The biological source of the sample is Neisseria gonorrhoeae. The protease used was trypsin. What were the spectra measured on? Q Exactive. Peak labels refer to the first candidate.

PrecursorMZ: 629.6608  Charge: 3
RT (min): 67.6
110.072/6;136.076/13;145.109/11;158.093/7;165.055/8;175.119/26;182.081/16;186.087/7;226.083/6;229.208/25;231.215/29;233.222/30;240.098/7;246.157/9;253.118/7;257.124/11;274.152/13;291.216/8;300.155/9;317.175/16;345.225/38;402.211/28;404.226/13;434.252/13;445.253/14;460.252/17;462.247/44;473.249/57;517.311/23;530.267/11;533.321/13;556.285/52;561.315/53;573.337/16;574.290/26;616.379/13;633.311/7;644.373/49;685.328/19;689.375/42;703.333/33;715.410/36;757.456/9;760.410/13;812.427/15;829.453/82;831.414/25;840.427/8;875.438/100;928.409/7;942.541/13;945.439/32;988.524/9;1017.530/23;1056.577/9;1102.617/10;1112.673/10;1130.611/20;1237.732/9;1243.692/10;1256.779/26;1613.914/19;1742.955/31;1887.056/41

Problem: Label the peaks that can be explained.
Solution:
ion	m/z
cleaved tag	145.109
y1-NH3	158.093
y1	175.119
int NA	186.087
a1	246.157
int NAA	257.124
b1	274.152
int AID	300.155
y3	345.225
b3	402.211
a4	445.253
y4	460.252
b4	473.249
b5-H2O	556.285
y5	573.337
b5	574.290
y6	644.373
b6-H2O	685.328
b6	703.333
y7	715.410
y8-NH3	812.427
y8	829.453
b8-NH3	928.409
y9	942.541
b8	945.439
y10	1056.577

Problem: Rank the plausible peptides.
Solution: [iTRAQ4plex]-EAGATEQNINAAIDAVR (99%)
Probably co-isolated: [iTRAQ4plex]-EGYRPNVGIILINER [z=3] - y6 757.456, b8 1017.530, b9 1130.611, y11 1237.732, b10 1243.692, y14 1613.914